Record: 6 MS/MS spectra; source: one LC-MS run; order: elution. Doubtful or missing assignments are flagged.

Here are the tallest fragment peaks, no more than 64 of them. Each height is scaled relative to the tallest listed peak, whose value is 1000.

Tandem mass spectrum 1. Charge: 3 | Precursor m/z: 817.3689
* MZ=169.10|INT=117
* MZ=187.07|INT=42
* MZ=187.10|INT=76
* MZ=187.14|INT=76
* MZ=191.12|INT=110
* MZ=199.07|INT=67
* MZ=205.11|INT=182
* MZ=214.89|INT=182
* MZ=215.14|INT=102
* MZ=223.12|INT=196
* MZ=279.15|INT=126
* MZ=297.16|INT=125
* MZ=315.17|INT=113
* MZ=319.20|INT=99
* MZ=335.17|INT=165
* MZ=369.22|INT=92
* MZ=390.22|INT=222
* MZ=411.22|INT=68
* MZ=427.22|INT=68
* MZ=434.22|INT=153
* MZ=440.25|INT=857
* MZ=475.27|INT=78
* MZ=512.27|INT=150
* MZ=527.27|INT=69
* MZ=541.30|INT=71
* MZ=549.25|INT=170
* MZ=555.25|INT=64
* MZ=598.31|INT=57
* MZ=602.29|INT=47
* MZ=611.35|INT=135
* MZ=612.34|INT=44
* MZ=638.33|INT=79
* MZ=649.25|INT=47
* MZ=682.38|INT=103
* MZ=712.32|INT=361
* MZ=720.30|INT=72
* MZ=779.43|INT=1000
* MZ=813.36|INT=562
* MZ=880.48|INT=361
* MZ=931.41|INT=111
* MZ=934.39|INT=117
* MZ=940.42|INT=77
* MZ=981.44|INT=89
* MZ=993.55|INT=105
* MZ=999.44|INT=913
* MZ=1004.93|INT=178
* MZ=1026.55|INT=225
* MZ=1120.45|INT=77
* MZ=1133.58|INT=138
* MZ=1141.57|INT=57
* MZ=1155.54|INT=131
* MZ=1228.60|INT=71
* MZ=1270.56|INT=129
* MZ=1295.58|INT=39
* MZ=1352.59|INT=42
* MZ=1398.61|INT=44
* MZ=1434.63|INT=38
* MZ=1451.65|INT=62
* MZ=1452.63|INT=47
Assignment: AFKQYANDNGADGVWTYDDATK (medium)
Fragment matches:
* MZ=169.10|INT=117 "?"
* MZ=187.07|INT=42 "?"
* MZ=187.10|INT=76 "?"
* MZ=187.14|INT=76 "?"
* MZ=191.12|INT=110 "a2"
* MZ=199.07|INT=67 "?"
* MZ=205.11|INT=182 "?"
* MZ=214.89|INT=182 "?"
* MZ=215.14|INT=102 "?"
* MZ=223.12|INT=196 "?"
* MZ=279.15|INT=126 "?"
* MZ=297.16|INT=125 "?"
* MZ=315.17|INT=113 "?"
* MZ=319.20|INT=99 "y3"
* MZ=335.17|INT=165 "?"
* MZ=369.22|INT=92 "?"
* MZ=390.22|INT=222 "?"
* MZ=411.22|INT=68 "?"
* MZ=427.22|INT=68 "?"
* MZ=434.22|INT=153 "y4"
* MZ=440.25|INT=857 "?"
* MZ=475.27|INT=78 "b4"
* MZ=512.27|INT=150 "?"
* MZ=527.27|INT=69 "?"
* MZ=541.30|INT=71 "?"
* MZ=549.25|INT=170 "y5"
* MZ=555.25|INT=64 "b10^2"
* MZ=598.31|INT=57 "?"
* MZ=602.29|INT=47 "?"
* MZ=611.35|INT=135 "?"
* MZ=612.34|INT=44 "?"
* MZ=638.33|INT=79 "b5"
* MZ=649.25|INT=47 "?"
* MZ=682.38|INT=103 "?"
* MZ=712.32|INT=361 "y6"
* MZ=720.30|INT=72 "?"
* MZ=779.43|INT=1000 "?"
* MZ=813.36|INT=562 "y7"
* MZ=880.48|INT=361 "?"
* MZ=931.41|INT=111 "?"
* MZ=934.39|INT=117 "?"
* MZ=940.42|INT=77 "?"
* MZ=981.44|INT=89 "y8-H2O"
* MZ=993.55|INT=105 "?"
* MZ=999.44|INT=913 "y8"
* MZ=1004.93|INT=178 "?"
* MZ=1026.55|INT=225 "?"
* MZ=1120.45|INT=77 "?"
* MZ=1133.58|INT=138 "?"
* MZ=1141.57|INT=57 "?"
* MZ=1155.54|INT=131 "y10"
* MZ=1228.60|INT=71 "?"
* MZ=1270.56|INT=129 "y11"
* MZ=1295.58|INT=39 "b12"
* MZ=1352.59|INT=42 "b13"
* MZ=1398.61|INT=44 "y13"
* MZ=1434.63|INT=38 "b14-NH3"
* MZ=1451.65|INT=62 "b14"
* MZ=1452.63|INT=47 "?"

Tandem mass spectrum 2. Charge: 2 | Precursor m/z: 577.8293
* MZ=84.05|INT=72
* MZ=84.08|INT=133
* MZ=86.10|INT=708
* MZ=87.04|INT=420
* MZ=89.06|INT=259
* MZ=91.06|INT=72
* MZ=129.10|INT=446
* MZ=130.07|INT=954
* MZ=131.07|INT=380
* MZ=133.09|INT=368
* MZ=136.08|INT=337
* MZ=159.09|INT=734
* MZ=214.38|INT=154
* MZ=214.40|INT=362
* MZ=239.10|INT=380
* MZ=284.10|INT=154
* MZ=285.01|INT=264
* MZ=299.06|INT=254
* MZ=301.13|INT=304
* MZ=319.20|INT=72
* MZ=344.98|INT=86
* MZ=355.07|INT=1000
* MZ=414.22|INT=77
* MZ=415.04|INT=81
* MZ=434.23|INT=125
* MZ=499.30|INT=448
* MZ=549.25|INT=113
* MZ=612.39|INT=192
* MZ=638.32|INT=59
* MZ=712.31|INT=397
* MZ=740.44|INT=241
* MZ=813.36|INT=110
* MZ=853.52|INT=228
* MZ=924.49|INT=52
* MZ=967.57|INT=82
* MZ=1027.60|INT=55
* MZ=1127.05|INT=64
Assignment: WNIQIPQVR with an M+1 precursor (high)
Order not fixed by the main ion series: P6-R9
Fragment matches:
* MZ=84.05|INT=72 "immonium Q-NH3"
* MZ=84.08|INT=133 "?"
* MZ=86.10|INT=708 "immonium L/I"
* MZ=87.04|INT=420 "?"
* MZ=89.06|INT=259 "?"
* MZ=91.06|INT=72 "?"
* MZ=129.10|INT=446 "?"
* MZ=130.07|INT=954 "?"
* MZ=131.07|INT=380 "?"
* MZ=133.09|INT=368 "?"
* MZ=136.08|INT=337 "?"
* MZ=159.09|INT=734 "immonium W"
* MZ=214.38|INT=154 "?"
* MZ=214.40|INT=362 "?"
* MZ=239.10|INT=380 "?"
* MZ=284.10|INT=154 "b2-NH3"
* MZ=285.01|INT=264 "?"
* MZ=299.06|INT=254 "?"
* MZ=301.13|INT=304 "b2"
* MZ=319.20|INT=72 "?"
* MZ=344.98|INT=86 "?"
* MZ=355.07|INT=1000 "?"
* MZ=414.22|INT=77 "b3"
* MZ=415.04|INT=81 "?"
* MZ=434.23|INT=125 "?"
* MZ=499.30|INT=448 "y4"
* MZ=549.25|INT=113 "?"
* MZ=612.39|INT=192 "y5"
* MZ=638.32|INT=59 "?"
* MZ=712.31|INT=397 "?"
* MZ=740.44|INT=241 "y6"
* MZ=813.36|INT=110 "?"
* MZ=853.52|INT=228 "?"
* MZ=924.49|INT=52 "?"
* MZ=967.57|INT=82 "y8"
* MZ=1027.60|INT=55 "?"
* MZ=1127.05|INT=64 "?"

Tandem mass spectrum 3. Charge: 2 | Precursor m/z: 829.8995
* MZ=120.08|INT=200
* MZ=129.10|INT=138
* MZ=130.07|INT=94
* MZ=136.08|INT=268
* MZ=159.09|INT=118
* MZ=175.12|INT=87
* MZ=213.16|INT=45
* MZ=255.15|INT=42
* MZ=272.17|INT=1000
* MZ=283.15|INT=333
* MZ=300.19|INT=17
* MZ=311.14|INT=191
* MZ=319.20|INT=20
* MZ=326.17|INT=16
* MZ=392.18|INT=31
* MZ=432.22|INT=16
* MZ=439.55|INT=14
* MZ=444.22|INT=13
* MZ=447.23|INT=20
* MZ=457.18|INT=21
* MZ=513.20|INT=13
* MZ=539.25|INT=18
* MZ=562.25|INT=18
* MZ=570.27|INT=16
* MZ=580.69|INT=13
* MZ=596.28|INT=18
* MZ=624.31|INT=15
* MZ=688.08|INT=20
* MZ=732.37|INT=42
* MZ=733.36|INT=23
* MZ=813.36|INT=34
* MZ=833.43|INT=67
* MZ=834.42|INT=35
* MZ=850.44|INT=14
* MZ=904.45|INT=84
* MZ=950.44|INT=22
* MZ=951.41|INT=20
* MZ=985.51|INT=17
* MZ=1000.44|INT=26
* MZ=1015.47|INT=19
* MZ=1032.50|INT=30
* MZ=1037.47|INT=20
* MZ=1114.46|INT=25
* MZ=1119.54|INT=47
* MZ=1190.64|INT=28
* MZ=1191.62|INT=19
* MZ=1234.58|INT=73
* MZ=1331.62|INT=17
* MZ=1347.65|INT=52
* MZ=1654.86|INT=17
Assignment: FYLDSQATTMIDPR with an M+1 precursor (high)
Order not fixed by the main ion series: F1-Y2, T9-D12
Fragment matches:
* MZ=120.08|INT=200 "immonium F"
* MZ=129.10|INT=138 "?"
* MZ=130.07|INT=94 "?"
* MZ=136.08|INT=268 "immonium Y"
* MZ=159.09|INT=118 "?"
* MZ=175.12|INT=87 "y1"
* MZ=213.16|INT=45 "?"
* MZ=255.15|INT=42 "y2-NH3"
* MZ=272.17|INT=1000 "y2"
* MZ=283.15|INT=333 "a2"
* MZ=300.19|INT=17 "?"
* MZ=311.14|INT=191 "b2"
* MZ=319.20|INT=20 "?"
* MZ=326.17|INT=16 "internal-IDP"
* MZ=392.18|INT=31 "internal-YLD"
* MZ=432.22|INT=16 "?"
* MZ=439.55|INT=14 "?"
* MZ=444.22|INT=13 "y8-NH3^2"
* MZ=447.23|INT=20 "internal-TTMI"
* MZ=457.18|INT=21 "?"
* MZ=513.20|INT=13 "?"
* MZ=539.25|INT=18 "b4"
* MZ=562.25|INT=18 "?"
* MZ=570.27|INT=16 "?"
* MZ=580.69|INT=13 "?"
* MZ=596.28|INT=18 "?"
* MZ=624.31|INT=15 "?"
* MZ=688.08|INT=20 "?"
* MZ=732.37|INT=42 "y6"
* MZ=733.36|INT=23 "?"
* MZ=813.36|INT=34 "?"
* MZ=833.43|INT=67 "y7"
* MZ=834.42|INT=35 "?"
* MZ=850.44|INT=14 "?"
* MZ=904.45|INT=84 "y8"
* MZ=950.44|INT=22 "?"
* MZ=951.41|INT=20 "?"
* MZ=985.51|INT=17 "?"
* MZ=1000.44|INT=26 "?"
* MZ=1015.47|INT=19 "y9-NH3"
* MZ=1032.50|INT=30 "y9"
* MZ=1037.47|INT=20 "?"
* MZ=1114.46|INT=25 "?"
* MZ=1119.54|INT=47 "y10"
* MZ=1190.64|INT=28 "?"
* MZ=1191.62|INT=19 "?"
* MZ=1234.58|INT=73 "y11"
* MZ=1331.62|INT=17 "?"
* MZ=1347.65|INT=52 "y12"
* MZ=1654.86|INT=17 "?"

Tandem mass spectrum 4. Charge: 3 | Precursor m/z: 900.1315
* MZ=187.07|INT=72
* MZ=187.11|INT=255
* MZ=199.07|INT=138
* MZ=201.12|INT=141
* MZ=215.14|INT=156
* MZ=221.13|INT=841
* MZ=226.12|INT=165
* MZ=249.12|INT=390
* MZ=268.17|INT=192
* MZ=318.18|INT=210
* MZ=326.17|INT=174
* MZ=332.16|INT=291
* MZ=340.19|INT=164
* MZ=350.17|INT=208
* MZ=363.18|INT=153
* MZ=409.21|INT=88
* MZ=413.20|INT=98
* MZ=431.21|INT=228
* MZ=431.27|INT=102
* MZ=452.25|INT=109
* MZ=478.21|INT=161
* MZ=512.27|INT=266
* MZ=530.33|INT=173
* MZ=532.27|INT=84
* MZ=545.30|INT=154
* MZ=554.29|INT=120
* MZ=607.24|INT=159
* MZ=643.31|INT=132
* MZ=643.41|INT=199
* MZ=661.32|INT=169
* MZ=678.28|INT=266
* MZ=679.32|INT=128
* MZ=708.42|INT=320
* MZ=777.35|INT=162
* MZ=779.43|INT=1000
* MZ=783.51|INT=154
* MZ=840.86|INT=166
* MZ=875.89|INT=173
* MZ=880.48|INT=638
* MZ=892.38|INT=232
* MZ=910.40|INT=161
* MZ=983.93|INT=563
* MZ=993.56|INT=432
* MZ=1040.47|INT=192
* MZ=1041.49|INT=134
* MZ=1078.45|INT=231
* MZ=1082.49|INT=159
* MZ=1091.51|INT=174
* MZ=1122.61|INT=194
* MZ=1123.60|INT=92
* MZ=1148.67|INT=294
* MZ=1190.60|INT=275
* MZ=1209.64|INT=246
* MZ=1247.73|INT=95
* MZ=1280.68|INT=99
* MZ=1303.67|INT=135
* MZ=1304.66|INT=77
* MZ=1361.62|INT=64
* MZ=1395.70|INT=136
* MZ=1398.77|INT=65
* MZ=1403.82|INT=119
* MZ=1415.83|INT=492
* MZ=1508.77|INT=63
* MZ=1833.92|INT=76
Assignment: TFTVTEK[+58.0055]PEVIDASELTPAVTTYK (medium)
Fragment matches:
* MZ=187.07|INT=72 "internal-DA"
* MZ=187.11|INT=255 "?"
* MZ=199.07|INT=138 "?"
* MZ=201.12|INT=141 "internal-TV"
* MZ=215.14|INT=156 "internal-LT"
* MZ=221.13|INT=841 "a2"
* MZ=226.12|INT=165 "?"
* MZ=249.12|INT=390 "b2"
* MZ=268.17|INT=192 "internal-PAV"
* MZ=318.18|INT=210 "?"
* MZ=326.17|INT=174 "internal-PEV"
* MZ=332.16|INT=291 "b3-H2O"
* MZ=340.19|INT=164 "?"
* MZ=350.17|INT=208 "b3"
* MZ=363.18|INT=153 "?"
* MZ=409.21|INT=88 "?"
* MZ=413.20|INT=98 "internal-EK[+58.0055]P"
* MZ=431.21|INT=228 "internal-TVTE"
* MZ=431.27|INT=102 "?"
* MZ=452.25|INT=109 "?"
* MZ=478.21|INT=161 "?"
* MZ=512.27|INT=266 "y4"
* MZ=530.33|INT=173 "?"
* MZ=532.27|INT=84 "b5-H2O"
* MZ=545.30|INT=154 "?"
* MZ=554.29|INT=120 "internal-PEVID"
* MZ=607.24|INT=159 "?"
* MZ=643.31|INT=132 "?"
* MZ=643.41|INT=199 "?"
* MZ=661.32|INT=169 "b6-H2O"
* MZ=678.28|INT=266 "?"
* MZ=679.32|INT=128 "?"
* MZ=708.42|INT=320 "?"
* MZ=777.35|INT=162 "?"
* MZ=779.43|INT=1000 "y7"
* MZ=783.51|INT=154 "?"
* MZ=840.86|INT=166 "?"
* MZ=875.89|INT=173 "?"
* MZ=880.48|INT=638 "y8"
* MZ=892.38|INT=232 "?"
* MZ=910.40|INT=161 "?"
* MZ=983.93|INT=563 "?"
* MZ=993.56|INT=432 "y9"
* MZ=1040.47|INT=192 "?"
* MZ=1041.49|INT=134 "?"
* MZ=1078.45|INT=231 "?"
* MZ=1082.49|INT=159 "?"
* MZ=1091.51|INT=174 "?"
* MZ=1122.61|INT=194 "y10"
* MZ=1123.60|INT=92 "?"
* MZ=1148.67|INT=294 "?"
* MZ=1190.60|INT=275 "b10"
* MZ=1209.64|INT=246 "y11"
* MZ=1247.73|INT=95 "?"
* MZ=1280.68|INT=99 "y12"
* MZ=1303.67|INT=135 "b11"
* MZ=1304.66|INT=77 "?"
* MZ=1361.62|INT=64 "?"
* MZ=1395.70|INT=136 "y13"
* MZ=1398.77|INT=65 "?"
* MZ=1403.82|INT=119 "?"
* MZ=1415.83|INT=492 "?"
* MZ=1508.77|INT=63 "?"
* MZ=1833.92|INT=76 "?"

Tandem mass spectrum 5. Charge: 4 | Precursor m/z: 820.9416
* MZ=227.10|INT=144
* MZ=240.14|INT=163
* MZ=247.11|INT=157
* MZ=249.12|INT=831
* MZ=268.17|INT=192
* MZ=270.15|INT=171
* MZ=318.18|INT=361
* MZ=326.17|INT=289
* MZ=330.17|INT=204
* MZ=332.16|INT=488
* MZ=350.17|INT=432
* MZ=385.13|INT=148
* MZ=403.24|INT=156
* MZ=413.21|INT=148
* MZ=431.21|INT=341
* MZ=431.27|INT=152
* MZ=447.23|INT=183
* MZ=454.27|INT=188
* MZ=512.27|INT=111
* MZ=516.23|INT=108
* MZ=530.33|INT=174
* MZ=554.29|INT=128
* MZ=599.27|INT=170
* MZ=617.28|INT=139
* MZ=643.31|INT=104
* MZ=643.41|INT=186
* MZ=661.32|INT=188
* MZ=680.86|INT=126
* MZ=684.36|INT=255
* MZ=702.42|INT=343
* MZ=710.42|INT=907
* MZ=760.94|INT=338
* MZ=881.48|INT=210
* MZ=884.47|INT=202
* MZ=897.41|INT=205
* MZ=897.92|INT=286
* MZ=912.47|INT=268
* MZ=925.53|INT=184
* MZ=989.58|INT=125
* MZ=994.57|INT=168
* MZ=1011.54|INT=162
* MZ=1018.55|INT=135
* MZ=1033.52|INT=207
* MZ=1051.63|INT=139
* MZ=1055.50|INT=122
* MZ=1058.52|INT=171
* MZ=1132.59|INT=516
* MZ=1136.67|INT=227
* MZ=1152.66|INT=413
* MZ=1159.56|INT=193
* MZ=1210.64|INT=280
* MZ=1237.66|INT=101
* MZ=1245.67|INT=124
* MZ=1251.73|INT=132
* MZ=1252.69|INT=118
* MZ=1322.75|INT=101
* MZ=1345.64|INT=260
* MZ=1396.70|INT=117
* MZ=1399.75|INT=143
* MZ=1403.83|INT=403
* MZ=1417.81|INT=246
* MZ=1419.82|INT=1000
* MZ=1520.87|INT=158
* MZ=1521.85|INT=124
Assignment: not identified

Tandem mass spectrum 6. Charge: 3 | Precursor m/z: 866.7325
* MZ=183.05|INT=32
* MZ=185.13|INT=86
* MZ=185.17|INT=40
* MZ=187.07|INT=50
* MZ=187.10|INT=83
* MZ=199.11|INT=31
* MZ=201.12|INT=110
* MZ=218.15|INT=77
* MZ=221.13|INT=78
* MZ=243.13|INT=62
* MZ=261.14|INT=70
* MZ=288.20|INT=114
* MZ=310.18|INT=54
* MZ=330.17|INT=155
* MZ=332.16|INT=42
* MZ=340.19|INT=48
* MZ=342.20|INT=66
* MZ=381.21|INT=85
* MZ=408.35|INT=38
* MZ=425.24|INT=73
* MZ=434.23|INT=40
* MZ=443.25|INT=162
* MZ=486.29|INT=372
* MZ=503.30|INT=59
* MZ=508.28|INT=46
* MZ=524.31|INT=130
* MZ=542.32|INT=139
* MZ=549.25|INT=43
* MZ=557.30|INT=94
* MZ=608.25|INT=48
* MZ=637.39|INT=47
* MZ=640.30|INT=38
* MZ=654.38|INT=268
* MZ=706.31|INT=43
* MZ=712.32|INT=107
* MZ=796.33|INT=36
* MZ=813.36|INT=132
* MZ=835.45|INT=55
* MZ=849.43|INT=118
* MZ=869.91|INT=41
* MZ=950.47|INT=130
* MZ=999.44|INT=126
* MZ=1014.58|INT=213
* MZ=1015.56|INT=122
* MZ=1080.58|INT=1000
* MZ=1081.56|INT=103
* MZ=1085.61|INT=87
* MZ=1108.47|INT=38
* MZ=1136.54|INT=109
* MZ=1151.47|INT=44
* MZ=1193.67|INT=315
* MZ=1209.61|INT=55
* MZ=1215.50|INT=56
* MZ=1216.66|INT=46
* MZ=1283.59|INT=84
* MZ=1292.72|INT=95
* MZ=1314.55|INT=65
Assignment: LADM[+15.9949]EGHETTNVFWDGFQWVAK with an M+1 precursor (fairly high)
Order not fixed by the main ion series: L1-A2, D3-N11, G16-Q18, W19-V20, A21-K22
Fragment matches:
* MZ=183.05|INT=32 "?"
* MZ=185.13|INT=86 "b2"
* MZ=185.17|INT=40 "?"
* MZ=187.07|INT=50 "?"
* MZ=187.10|INT=83 "?"
* MZ=199.11|INT=31 "?"
* MZ=201.12|INT=110 "y2-NH3"
* MZ=218.15|INT=77 "y2"
* MZ=221.13|INT=78 "?"
* MZ=243.13|INT=62 "?"
* MZ=261.14|INT=70 "?"
* MZ=288.20|INT=114 "?"
* MZ=310.18|INT=54 "?"
* MZ=330.17|INT=155 "?"
* MZ=332.16|INT=42 "?"
* MZ=340.19|INT=48 "?"
* MZ=342.20|INT=66 "?"
* MZ=381.21|INT=85 "?"
* MZ=408.35|INT=38 "?"
* MZ=425.24|INT=73 "?"
* MZ=434.23|INT=40 "?"
* MZ=443.25|INT=162 "?"
* MZ=486.29|INT=372 "?"
* MZ=503.30|INT=59 "y4"
* MZ=508.28|INT=46 "?"
* MZ=524.31|INT=130 "?"
* MZ=542.32|INT=139 "?"
* MZ=549.25|INT=43 "?"
* MZ=557.30|INT=94 "?"
* MZ=608.25|INT=48 "b11^2"
* MZ=637.39|INT=47 "?"
* MZ=640.30|INT=38 "?"
* MZ=654.38|INT=268 "?"
* MZ=706.31|INT=43 "?"
* MZ=712.32|INT=107 "?"
* MZ=796.33|INT=36 "?"
* MZ=813.36|INT=132 "?"
* MZ=835.45|INT=55 "y7"
* MZ=849.43|INT=118 "?"
* MZ=869.91|INT=41 "?"
* MZ=950.47|INT=130 "y8"
* MZ=999.44|INT=126 "?"
* MZ=1014.58|INT=213 "?"
* MZ=1015.56|INT=122 "?"
* MZ=1080.58|INT=1000 "?"
* MZ=1081.56|INT=103 "?"
* MZ=1085.61|INT=87 "?"
* MZ=1108.47|INT=38 "?"
* MZ=1136.54|INT=109 "y9"
* MZ=1151.47|INT=44 "?"
* MZ=1193.67|INT=315 "?"
* MZ=1209.61|INT=55 "?"
* MZ=1215.50|INT=56 "b11"
* MZ=1216.66|INT=46 "?"
* MZ=1283.59|INT=84 "?"
* MZ=1292.72|INT=95 "?"
* MZ=1314.55|INT=65 "b12"

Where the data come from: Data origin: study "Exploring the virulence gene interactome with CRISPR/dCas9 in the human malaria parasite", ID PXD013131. Organism: Plasmodium falciparum 3D7. Conditions of this sample: strain: 3D7. The enzyme used for digestion was trypsin. Recorded with HCD fragmentation (instrument: Q Exactive HF-X).